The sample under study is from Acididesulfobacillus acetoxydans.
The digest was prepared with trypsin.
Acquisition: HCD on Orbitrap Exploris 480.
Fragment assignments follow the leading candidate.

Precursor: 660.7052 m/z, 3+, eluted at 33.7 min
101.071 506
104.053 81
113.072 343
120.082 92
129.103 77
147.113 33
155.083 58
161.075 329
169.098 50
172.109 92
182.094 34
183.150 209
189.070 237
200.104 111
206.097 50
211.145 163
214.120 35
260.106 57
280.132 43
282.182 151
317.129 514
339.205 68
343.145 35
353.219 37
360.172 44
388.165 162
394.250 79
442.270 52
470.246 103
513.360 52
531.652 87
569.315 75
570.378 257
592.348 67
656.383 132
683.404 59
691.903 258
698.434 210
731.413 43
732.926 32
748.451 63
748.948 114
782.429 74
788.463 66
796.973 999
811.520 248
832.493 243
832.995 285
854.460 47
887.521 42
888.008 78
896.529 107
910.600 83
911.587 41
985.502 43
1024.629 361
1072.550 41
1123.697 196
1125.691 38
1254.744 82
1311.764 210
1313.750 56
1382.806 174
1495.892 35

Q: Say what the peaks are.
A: y1+ +K at 147.113 | y4+ +PIR at 513.360 | y5+ +G at 570.378 | y6+ +Q at 698.434 | y7+ +L at 811.520 | y8+ +V at 910.600 | y9+ +N at 1024.629 | y10+ +V at 1123.697 | y11+ +M at 1254.744 | y12+ +G at 1311.764 | y12++ at 656.383 | y13+ +A at 1382.806 | y13++ at 691.903 | y14+ +L at 1495.892 | y14++ at 748.451 | y15++ +P at 796.973 | y16++ +A at 832.493 | y17++ +Q at 896.529 | b2+ +GM at 189.070 | b3+ +Q at 317.129 | b4+ +A at 388.165 | y1-H2O+ at 129.103 | y13-NH3++ at 683.404 | y15-NH3++ at 788.463 | y17-NH3++ at 888.008 | a2+ at 161.075 | a4+ at 360.172 | int GP at 155.083 | int AP at 169.098 | int QA-CO at 172.109 | int PL-CO at 183.150 | int QA at 200.104 | int PL at 211.145 | int VN at 214.120 | int MQ at 260.106 | int APL at 282.182 | int PLAG at 339.205 | int APLA at 353.219 | int PLAGM at 470.246 | int PLAGMV at 569.315 | imm. Q at 101.071 | imm. M at 104.053 | y16++ M+1 at 832.995

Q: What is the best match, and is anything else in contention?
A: GMQAPLAGMVNVLQGPIRK - secure

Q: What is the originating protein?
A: Large ribosomal subunit protein uL10 (rplJ, A0A8S0WWA0), residues 140 to 158.

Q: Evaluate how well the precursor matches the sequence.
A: The calculated m/z equals 660.7009; accordingly, the error equals +6.5 ppm.

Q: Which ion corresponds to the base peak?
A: The annotation at m/z 796.973 is y15++, which stands for the last 15 residues (PLAGMVNVLQGPIRK), charge 2+.

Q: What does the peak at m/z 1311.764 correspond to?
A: The identity of the m/z 1311.764 peak is y12+: the last 12 residues (GMVNVLQGPIRK), charge 1+.